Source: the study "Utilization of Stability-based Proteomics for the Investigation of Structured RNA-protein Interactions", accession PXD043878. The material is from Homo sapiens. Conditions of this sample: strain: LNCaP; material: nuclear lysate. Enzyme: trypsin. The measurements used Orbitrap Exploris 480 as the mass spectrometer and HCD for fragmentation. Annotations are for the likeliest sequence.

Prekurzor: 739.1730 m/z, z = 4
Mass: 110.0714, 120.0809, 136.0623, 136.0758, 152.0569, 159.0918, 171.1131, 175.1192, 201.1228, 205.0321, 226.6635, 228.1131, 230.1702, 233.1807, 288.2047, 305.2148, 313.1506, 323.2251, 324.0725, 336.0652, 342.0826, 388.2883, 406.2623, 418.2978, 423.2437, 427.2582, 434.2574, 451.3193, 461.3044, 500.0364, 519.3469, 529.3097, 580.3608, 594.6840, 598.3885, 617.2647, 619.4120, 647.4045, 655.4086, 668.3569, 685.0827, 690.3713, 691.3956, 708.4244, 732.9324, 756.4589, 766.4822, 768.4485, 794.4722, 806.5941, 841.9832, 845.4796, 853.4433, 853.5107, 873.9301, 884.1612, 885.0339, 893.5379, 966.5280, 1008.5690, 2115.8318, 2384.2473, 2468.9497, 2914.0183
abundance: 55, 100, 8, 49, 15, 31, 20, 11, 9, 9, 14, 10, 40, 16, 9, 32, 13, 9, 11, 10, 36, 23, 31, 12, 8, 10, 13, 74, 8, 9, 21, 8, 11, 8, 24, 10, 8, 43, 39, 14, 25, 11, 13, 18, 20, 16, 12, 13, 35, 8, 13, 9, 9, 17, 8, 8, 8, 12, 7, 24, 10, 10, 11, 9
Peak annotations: 110.07 = immonium H, 120.08 = immonium F, 305.21 = tag ion, 406.26 = a1, 423.24 = y4++, 427.26 = int(IEAL), 434.26 = b1, 451.32 = y1, 519.35 = a2, 580.36 = y2, 647.40 = a3, 691.40 = y3-NH3, 708.42 = y3, 732.93 = b7++, 768.45 = b8++, 841.98 = b9++, 845.48 = y4
What it could be:
- [+304.2071]-EIQEK[+304.2071]LDAFIEALHQEK[+304.2071] - firm
Mods: a TMTpro tag on the N-terminus, a TMTpro tag on K5 and a TMTpro tag on K17
Formula: C115[13C]21H220N26[15N]6O39
Mass error: -3.8 ppm
Explained intensity: 40%
Cleavages seen: 8 of 16
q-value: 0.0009
Protein: Dynamin-like GTPase OPA1, mitochondrial (OPA1, O60313)
Precursor neutral mass: 2952.663 Da
Residues the ladder does not order: I2-D7, I10-L13